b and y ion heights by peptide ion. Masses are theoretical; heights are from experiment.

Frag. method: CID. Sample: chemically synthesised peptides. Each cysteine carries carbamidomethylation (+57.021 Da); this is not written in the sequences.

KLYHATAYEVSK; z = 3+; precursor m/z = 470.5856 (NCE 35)
	147.113 [7] <y1>
	234.145 [14] <y2>
	271.658 [43] <b4++>
	307.176 [36] <b5++>
	313.163 [14] <y5++>
	333.213 [29] <y3>
	348.682 [14] <y6++>
	357.700 [36] <b6++>
	393.219 [29] <b7++>
	399.206 [21] <y7++>
	434.724 [29] <y8++>
	462.256 [43] <y4>
	503.254 [21] <y9++>
	539.272 [36] <b9++>
	542.309 [71] <b4>
	584.785 [43] <y10++>
	588.806 [21] <b10++>
	613.346 [14] <b5>
	625.319 [79] <y5>
	632.322 [71] <b11++>
	641.327 [100] <y11++>
	696.356 [93] <y6>
	714.393 [7] <b6>
	797.404 [71] <y7>
	868.441 [21] <y8>

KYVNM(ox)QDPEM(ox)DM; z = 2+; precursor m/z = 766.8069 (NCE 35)
	265.085 [1] <y2>
	292.166 [2] <b2>
	391.234 [13] <b3>
	412.121 [9] <y3>
	496.729 [5] <b8++>
	505.277 [4] <b4>
	541.163 [2] <y4>
	561.250 [2] <b9++>
	634.768 [24] <b10++>
	638.216 [79] <y5>
	652.312 [8] <b5>
	692.281 [58] <b11++>
	753.243 [13] <y6>
	780.371 [12] <b6>
	881.302 [6] <y7>
	895.398 [100] <b7>
	992.451 [3] <b8>
	1028.337 [8] <y8>
	1121.493 [16] <b9>
	1142.380 [19] <y9>
	1241.448 [3] <y10>
	1268.529 [3] <b10>

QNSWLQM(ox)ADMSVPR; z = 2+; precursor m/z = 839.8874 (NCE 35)
	272.172 [100] <y2>
	330.141 [4] <b3>
	371.240 [32] <y3>
	388.192 [4] <y7++>
	458.272 [48] <y4>
	461.710 [8] <y8++>
	516.220 [8] <b4>
	525.739 [8] <y9++>
	582.281 [4] <y10++>
	589.313 [56] <y5>
	629.304 [12] <b5>
	675.321 [16] <y11++>
	704.340 [48] <y6>
	718.837 [12] <y12++>
	757.363 [16] <b6>
	775.377 [52] <y7>
	904.398 [12] <b7>
	922.412 [64] <y8>
	975.435 [4] <b8>
	1050.471 [80] <y9>
	1090.462 [20] <b9>
	1163.555 [56] <y10>
	1221.503 [16] <b10>
	1308.535 [12] <b11>
	1349.634 [16] <y11>
	1407.603 [44] <b12>
	1436.666 [20] <y12>

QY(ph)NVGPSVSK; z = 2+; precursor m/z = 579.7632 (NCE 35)
	234.145 [26] <y2>
	333.213 [7] <y3>
	372.096 [6] <b2>
	420.245 [5] <y4>
	486.138 [9] <b3>
	515.734 [12] <y9++>
	517.298 [48] <y5>
	574.320 [100] <y6>
	585.207 [1] <b4>
	642.228 [8] <b5>
	673.388 [14] <y7>
	739.281 [1] <b6>
	787.431 [17] <y8>
	826.313 [1] <b7>
	925.382 [7] <b8>
	1012.414 [4] <b9>
	1030.460 [4] <y9>

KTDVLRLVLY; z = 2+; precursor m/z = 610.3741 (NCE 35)
	182.081 [2] <y1>
	230.150 [2] <b2>
	295.165 [14] <y2>
	345.177 [7] <b3>
	357.219 [1] <b6++>
	413.761 [5] <b7++>
	444.245 [3] <b4>
	463.295 [33] <b8++>
	495.803 [1] <y8++>
	507.318 [1] <y4>
	519.837 [100] <b9++>
	557.329 [3] <b5>
	663.419 [7] <y5>
	713.430 [4] <b6>
	776.503 [13] <y6>
	826.515 [5] <b7>
	875.571 [15] <y7>
	925.583 [26] <b8>
	990.598 [20] <y8>
	1038.667 [8] <b9>
	1091.646 [37] <y9>